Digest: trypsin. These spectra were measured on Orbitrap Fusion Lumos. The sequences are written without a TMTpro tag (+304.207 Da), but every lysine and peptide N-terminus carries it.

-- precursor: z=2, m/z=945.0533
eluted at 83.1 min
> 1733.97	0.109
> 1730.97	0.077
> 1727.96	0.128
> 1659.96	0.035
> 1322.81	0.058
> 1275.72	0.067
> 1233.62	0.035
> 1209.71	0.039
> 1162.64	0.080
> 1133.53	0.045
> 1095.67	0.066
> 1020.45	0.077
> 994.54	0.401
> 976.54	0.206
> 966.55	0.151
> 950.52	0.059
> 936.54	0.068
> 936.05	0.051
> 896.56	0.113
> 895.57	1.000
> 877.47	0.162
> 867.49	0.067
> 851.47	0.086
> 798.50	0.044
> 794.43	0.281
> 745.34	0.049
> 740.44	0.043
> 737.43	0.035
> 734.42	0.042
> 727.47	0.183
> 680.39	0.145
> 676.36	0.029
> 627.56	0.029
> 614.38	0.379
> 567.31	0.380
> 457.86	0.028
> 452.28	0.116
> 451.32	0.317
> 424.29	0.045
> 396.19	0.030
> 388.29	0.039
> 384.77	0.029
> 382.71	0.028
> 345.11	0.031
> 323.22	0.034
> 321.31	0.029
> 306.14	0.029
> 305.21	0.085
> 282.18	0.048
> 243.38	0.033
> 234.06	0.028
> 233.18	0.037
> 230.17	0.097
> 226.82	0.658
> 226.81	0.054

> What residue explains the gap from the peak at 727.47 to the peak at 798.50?
For a gap of 71.03, the match is alanine (A), with residue mass 71.04.

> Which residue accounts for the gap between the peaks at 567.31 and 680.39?
They sit 113.08 apart, and that matches leucine or isoleucine (L/I) (residue mass 113.08).

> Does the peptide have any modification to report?
The answer is no.

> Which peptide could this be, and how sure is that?
* FDLNTVPAIYK	confident, 99%

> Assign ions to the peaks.
282.18 int. PAI
305.21 intact tag
424.29 a1
451.32 y1
452.28 b1
567.31 b2
614.38 y2
680.39 b3
727.47 y3
794.43 b4
798.50 y4
877.47 b5-H2O
895.57 y5
936.05 precursor-H2O^2
936.54 precursor-NH3^2
976.54 b6-H2O
994.54 b6
1095.67 y7
1162.64 b8
1209.71 y8
1275.72 b9
1322.81 y9

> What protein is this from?
Uncharacterized protein (Bd1448, Q6MN17), residues 315 to 325.